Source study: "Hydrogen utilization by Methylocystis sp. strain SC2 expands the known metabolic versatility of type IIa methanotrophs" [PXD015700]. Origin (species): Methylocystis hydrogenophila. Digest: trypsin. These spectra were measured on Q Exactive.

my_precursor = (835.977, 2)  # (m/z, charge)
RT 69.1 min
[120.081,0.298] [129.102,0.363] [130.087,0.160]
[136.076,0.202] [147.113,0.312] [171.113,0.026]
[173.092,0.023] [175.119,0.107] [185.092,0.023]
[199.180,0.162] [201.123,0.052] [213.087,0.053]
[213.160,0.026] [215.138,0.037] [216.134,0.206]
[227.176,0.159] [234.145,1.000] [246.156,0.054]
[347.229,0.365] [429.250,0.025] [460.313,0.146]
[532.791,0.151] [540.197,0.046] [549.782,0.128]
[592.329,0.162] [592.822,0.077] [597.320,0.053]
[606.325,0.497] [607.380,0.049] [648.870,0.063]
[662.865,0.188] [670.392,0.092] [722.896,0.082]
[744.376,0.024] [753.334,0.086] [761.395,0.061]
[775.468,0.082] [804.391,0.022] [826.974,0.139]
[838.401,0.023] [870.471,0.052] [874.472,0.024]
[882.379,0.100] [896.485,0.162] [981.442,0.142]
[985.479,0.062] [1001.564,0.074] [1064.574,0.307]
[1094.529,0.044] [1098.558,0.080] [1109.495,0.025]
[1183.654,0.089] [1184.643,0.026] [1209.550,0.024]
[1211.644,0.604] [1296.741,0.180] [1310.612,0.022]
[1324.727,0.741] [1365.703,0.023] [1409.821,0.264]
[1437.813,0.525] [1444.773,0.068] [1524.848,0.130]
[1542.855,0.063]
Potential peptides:
1) LLTGERPEPAFLISK	0.99
Mods: none | Formula: C77H127N19O22 | Share of listed intensity explained: 79% | Bond coverage: 8 of 14 | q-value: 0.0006
Peaks accounted for:
234.145	y2
1324.727	b12
1211.644	b11
1437.813	b13
606.325	b11^2
347.229	y3
129.102	y1-H2O
147.113	y1
1064.574	b10
120.081	imm(F)
1409.821	a13
216.134	y2-H2O
662.865	b12^2
199.180	a2
896.485	b8
130.087	y1-NH3
227.176	b2
532.791	b10^2
460.313	y4
826.974	p-H2O^2
1524.848	b14
670.392	b6
1183.654	a11
775.468	y7
722.896	y13^2
1001.564	y9
1444.773	y13
597.320	b11-H2O^2
201.123	IS internal
607.380	y5
215.138	LT internal
429.250	PAFL internal